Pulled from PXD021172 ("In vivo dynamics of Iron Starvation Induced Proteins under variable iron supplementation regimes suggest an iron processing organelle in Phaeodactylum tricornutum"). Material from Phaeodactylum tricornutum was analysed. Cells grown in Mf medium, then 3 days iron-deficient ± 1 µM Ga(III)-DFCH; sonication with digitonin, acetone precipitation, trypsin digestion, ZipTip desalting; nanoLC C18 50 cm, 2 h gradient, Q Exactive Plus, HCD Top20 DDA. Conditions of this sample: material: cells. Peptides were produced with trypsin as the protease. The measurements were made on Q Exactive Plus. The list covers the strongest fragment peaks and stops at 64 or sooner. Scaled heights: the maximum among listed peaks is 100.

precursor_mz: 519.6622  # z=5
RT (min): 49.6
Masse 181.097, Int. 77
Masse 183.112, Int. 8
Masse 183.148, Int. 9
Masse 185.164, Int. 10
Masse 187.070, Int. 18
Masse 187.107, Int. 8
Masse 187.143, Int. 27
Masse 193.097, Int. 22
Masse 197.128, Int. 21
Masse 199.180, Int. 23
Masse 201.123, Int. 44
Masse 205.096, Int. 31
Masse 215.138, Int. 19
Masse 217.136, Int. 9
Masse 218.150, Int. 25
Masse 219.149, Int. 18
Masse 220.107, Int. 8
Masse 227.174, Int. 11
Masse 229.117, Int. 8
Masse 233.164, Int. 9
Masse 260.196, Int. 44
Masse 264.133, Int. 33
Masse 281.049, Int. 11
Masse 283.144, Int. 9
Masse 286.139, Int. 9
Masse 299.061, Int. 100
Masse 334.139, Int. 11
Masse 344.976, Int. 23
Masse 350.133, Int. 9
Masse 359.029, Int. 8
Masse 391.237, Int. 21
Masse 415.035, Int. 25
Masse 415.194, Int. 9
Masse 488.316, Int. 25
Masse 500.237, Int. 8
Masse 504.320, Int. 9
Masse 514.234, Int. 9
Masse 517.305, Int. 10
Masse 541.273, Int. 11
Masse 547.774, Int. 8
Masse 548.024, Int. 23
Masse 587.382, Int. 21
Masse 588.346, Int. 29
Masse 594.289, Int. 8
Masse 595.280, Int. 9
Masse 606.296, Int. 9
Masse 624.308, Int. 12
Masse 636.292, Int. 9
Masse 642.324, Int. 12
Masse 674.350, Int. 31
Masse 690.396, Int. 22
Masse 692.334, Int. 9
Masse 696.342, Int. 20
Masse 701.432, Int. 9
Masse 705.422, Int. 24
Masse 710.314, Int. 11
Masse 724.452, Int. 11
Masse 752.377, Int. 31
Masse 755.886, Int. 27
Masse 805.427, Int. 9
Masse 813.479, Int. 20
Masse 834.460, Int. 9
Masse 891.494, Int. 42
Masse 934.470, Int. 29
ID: SITPMGGFVH[Carbamidomethyl]YGEVKEDWLMLK 0.25
Annotated peaks:
Masse 181.097, Int. 77 [none]
Masse 183.112, Int. 8 [b2-H2O]
Masse 183.148, Int. 9 [none]
Masse 185.164, Int. 10 [none]
Masse 187.070, Int. 18 [none]
Masse 187.107, Int. 8 [none]
Masse 187.143, Int. 27 [none]
Masse 193.097, Int. 22 [none]
Masse 197.128, Int. 21 [none]
Masse 199.180, Int. 23 [none]
Masse 201.123, Int. 44 [b2]
Masse 205.096, Int. 31 [none]
Masse 215.138, Int. 19 [none]
Masse 217.136, Int. 9 [none]
Masse 218.150, Int. 25 [none]
Masse 219.149, Int. 18 [none]
Masse 220.107, Int. 8 [none]
Masse 227.174, Int. 11 [none]
Masse 229.117, Int. 8 [none]
Masse 233.164, Int. 9 [none]
Masse 260.196, Int. 44 [y2]
Masse 264.133, Int. 33 [none]
Masse 281.049, Int. 11 [none]
Masse 283.144, Int. 9 [none]
Masse 286.139, Int. 9 [internal-GEV]
Masse 299.061, Int. 100 [none]
Masse 334.139, Int. 11 [none]
Masse 344.976, Int. 23 [none]
Masse 350.133, Int. 9 [internal-YGE]
Masse 359.029, Int. 8 [none]
Masse 391.237, Int. 21 [y3]
Masse 415.035, Int. 25 [none]
Masse 415.194, Int. 9 [internal-DWL]
Masse 488.316, Int. 25 [none]
Masse 500.237, Int. 8 [none]
Masse 504.320, Int. 9 [y4]
Masse 514.234, Int. 9 [none]
Masse 517.305, Int. 10 [none]
Masse 541.273, Int. 11 [none]
Masse 547.774, Int. 8 [none]
Masse 548.024, Int. 23 [none]
Masse 587.382, Int. 21 [none]
Masse 588.346, Int. 29 [none]
Masse 594.289, Int. 8 [none]
Masse 595.280, Int. 9 [none]
Masse 606.296, Int. 9 [none]
Masse 624.308, Int. 12 [none]
Masse 636.292, Int. 9 [none]
Masse 642.324, Int. 12 [none]
Masse 674.350, Int. 31 [y11++]
Masse 690.396, Int. 22 [y5]
Masse 692.334, Int. 9 [none]
Masse 696.342, Int. 20 [none]
Masse 701.432, Int. 9 [none]
Masse 705.422, Int. 24 [none]
Masse 710.314, Int. 11 [none]
Masse 724.452, Int. 11 [none]
Masse 752.377, Int. 31 [none]
Masse 755.886, Int. 27 [y12++]
Masse 805.427, Int. 9 [y6]
Masse 813.479, Int. 20 [none]
Masse 834.460, Int. 9 [none]
Masse 891.494, Int. 42 [none]
Masse 934.470, Int. 29 [y7]